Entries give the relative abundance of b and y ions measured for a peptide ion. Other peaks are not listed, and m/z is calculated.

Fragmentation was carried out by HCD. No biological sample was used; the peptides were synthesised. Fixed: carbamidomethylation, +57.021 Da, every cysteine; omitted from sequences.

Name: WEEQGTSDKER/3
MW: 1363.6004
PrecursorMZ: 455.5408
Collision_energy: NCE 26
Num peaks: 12
175.119 11 y1
216.632 5 y3++
316.129 11 b2
317.661 7 y5++
368.185 4 y6++
396.696 9 y7++
432.257 6 y3
460.725 16 y8++
525.247 50 y9++
589.768 100 y10++
634.315 16 y5
792.385 8 y7

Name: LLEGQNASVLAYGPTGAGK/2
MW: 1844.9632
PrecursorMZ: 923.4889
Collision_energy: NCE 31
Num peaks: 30
147.113 4 y1
204.134 16 y2
227.175 46 b2
275.171 9 y3
332.193 20 y4
356.218 11 b3
413.239 5 b4
433.241 5 y5
530.293 38 y6
541.298 7 b5
587.315 100 y7
653.344 2 y14++
655.341 6 b6
726.378 10 b7
750.378 57 y8
810.405 1 y17++
813.410 3 b8
821.415 54 y9
912.479 3 b9
934.499 50 y10
1025.563 1 b10
1033.568 18 y11
1096.600 1 b11
1120.600 39 y12
1191.637 18 y13
1259.663 1 b12
1305.680 21 y14
1433.738 2 y15
1490.760 10 y16
1619.802 4 y17

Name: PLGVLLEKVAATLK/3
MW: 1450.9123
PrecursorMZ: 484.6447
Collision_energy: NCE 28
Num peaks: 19
147.113 13 y1
211.144 16 b2
260.197 3 y2
268.166 4 b3
361.245 3 y3
365.745 6 y7++
367.234 6 b4
430.266 2 y8++
480.318 8 b5
486.808 3 y9++
503.319 13 y5
543.350 12 y10++
593.402 7 b6
602.387 19 y6
621.395 100 y12++
677.937 57 y13++
722.445 6 b7
730.482 7 y7
859.525 7 y8

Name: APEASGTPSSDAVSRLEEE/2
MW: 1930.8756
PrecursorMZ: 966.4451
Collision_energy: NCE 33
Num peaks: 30
148.060 1 y1
169.097 23 b2
277.103 1 y2
298.140 66 b3
369.177 15 b4
456.209 8 b5
513.230 5 b6
614.278 7 b7
659.810 5 y12++
675.331 4 y5
707.334 1 b15++
710.334 1 y13++
762.363 11 y6
828.397 1 b17++
861.431 5 y7
892.919 1 b18++
930.927 4 y18++
932.468 30 y8
1000.422 1 b11
1047.495 6 y9
1134.527 8 y10
1170.527 1 b13
1221.559 9 y11
1318.612 100 y12
1413.661 1 b15
1419.660 7 y13
1476.681 20 y14
1563.713 21 y15
1634.750 9 y16
1763.793 5 y17

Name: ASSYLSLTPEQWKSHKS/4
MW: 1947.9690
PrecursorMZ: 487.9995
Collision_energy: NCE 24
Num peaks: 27
106.050 4 y1
159.076 6 b2
234.145 1 y2
246.108 1 b3
371.204 1 y3
376.193 14 y9+++
409.172 3 b4
409.875 8 y10+++
447.570 1 y11+++
450.738 1 y7++
458.236 1 y4
476.581 1 y12+++
514.275 1 y13+++
515.259 2 y8++
522.256 4 b5
563.786 100 y9++
586.331 2 y5
609.288 5 b6
614.309 38 y10++
615.316 7 b16+++
670.852 10 y11++
714.367 10 y12++
722.372 3 b7
770.910 3 y13++
772.410 1 y6
900.469 1 y7
1126.564 1 y9